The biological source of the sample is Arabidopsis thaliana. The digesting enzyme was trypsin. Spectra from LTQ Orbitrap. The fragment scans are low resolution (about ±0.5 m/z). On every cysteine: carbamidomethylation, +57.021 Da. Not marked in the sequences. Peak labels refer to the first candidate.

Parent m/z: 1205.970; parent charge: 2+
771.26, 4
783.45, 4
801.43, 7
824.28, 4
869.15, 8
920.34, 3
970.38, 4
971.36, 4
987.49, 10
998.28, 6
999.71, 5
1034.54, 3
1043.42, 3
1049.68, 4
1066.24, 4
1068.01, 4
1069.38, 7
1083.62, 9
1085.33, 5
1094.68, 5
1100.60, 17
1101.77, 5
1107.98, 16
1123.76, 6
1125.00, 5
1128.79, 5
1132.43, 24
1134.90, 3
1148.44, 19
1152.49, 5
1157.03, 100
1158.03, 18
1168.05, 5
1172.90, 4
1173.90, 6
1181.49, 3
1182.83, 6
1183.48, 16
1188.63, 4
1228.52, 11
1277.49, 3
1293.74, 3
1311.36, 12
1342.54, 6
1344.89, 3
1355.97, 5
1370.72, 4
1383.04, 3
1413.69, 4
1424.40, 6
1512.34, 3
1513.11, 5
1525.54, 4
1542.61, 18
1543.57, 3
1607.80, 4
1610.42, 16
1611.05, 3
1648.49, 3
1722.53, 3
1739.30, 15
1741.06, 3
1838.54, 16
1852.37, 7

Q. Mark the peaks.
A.
869.15  y6
998.28  y7 +E
1069.38  y8 +A
1183.48  y9 +N
1311.36  y10 +Q
1424.40  y11 +L
1610.42  y12 +W
1739.30  y13 +E
801.43  b7
987.49  b8 +W
1100.60  b9 +L
1228.52  b10 +Q
1342.54  b11 +N
1413.69  b12 +A
1542.61  b13 +E
1838.54  b15 +S[+79.9663]E
771.26  y6-H3PO4
1085.33  y9-H3PO4
1722.53  y13-NH3
783.45  b7-H2O
970.38  b8-NH3
1083.62  b9-NH3
1525.54  b13-NH3
1157.03  precursor-H3PO4++
1101.77  b9 iso1
1543.57  b13 iso1

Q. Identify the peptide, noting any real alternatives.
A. NVTPFIEWLQNAES[+79.9663]ES[+79.9663]EEE
Match probability: 0.99

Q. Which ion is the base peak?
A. At m/z 1157.03: precursor-H3PO4++, corresponding to the whole peptide after loss of phosphoric acid.

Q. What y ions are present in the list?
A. y6, y7, y8, y9, y10, y11, y12 and y13.

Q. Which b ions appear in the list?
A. b7, b8, b9, b10, b11, b12, b13 and b15.